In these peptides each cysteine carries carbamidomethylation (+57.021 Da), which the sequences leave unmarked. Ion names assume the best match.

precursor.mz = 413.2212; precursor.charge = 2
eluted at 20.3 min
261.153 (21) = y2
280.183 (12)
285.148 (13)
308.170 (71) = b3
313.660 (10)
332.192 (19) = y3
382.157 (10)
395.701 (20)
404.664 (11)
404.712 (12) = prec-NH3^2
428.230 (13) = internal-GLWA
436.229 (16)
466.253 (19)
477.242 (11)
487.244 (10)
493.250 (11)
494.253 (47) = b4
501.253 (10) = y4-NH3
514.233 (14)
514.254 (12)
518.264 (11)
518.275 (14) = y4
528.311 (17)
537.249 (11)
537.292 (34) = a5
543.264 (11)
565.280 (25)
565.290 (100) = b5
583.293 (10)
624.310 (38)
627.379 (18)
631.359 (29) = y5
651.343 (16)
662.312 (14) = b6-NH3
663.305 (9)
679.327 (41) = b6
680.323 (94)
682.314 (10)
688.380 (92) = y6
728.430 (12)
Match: HGLWANK, probability 99%
Elemental formula: C38H56N12O9
Precursor error: -1.8 ppm
Explained intensity: 53%
Cleavages seen: 6 of 6
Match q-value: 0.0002
Protein match: Desulfoferrodoxin ferrous iron-binding domain-containing protein (NEF87_000309, A0ABY6HNF0)
Location: 117-123
Measured neutral mass: 824.428 Da
Order taken from the database: none

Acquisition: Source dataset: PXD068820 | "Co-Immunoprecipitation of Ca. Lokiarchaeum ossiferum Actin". Material from Candidatus Lokiarchaeum ossiferum was analysed. Mild formaldehyde crosslinking, detergent lysis, anti-Lokiactin or IgG magnetic-bead IP; on-bead LysC/trypsin digestion, C18 StageTips; nanoLC (Aurora C18, 60 min gradient) on timsTOF HT in DDA-PASEF mode; FragPipe label-free quantification. Sample conditions: material: formaldehyde-crosslinked cell lysate; treatment: IgG beads (control); extract: immunoprecipitation, on-bead digest. The digest was prepared with trypsin. Instrument used: timsTOF HT.